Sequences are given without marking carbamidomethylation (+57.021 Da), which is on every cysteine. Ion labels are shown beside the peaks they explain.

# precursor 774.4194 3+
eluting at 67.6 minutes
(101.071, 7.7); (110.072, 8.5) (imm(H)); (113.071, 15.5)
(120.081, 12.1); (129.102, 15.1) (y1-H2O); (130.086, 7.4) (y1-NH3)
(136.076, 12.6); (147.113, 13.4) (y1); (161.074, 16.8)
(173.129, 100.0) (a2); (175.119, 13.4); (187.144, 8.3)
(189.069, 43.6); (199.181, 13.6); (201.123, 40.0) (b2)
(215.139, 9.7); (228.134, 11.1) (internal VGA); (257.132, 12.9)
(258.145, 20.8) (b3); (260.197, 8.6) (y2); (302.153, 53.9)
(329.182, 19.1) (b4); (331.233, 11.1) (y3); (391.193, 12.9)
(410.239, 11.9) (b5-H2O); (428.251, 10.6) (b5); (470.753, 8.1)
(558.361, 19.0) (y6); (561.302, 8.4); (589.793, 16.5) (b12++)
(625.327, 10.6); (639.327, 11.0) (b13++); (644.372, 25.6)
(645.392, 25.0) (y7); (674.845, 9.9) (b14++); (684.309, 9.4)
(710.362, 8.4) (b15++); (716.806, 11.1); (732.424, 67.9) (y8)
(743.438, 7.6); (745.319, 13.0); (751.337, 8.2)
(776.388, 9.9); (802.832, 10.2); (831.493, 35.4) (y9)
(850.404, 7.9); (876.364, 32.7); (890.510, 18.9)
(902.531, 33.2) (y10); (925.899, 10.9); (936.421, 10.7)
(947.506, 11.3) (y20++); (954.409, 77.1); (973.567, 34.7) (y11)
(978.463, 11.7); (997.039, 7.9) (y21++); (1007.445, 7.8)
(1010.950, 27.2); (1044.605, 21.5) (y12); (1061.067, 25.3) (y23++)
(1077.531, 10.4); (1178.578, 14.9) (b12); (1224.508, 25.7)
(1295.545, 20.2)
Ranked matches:
1) TVGAVVVDHEGNVAAAVSSGGLALK, probability 0.99
Error: -1.0 ppm
Matched intensity: 50%
Bonds covered: 15 of 24
Protein match: Threonine aspartase 1 (TASP1, Q9H6P5)
Position in protein: 234-258
Taxon: Homo sapiens

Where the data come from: The biological material was derived from Homo sapiens. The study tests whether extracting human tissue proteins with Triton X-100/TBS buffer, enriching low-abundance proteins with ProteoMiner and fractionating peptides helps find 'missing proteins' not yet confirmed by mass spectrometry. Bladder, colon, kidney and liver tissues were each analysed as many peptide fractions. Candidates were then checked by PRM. Sample details: material: kidney tissue; method: LC-MS/MS, Q Exactive HF. Precursors were fragmented using HCD.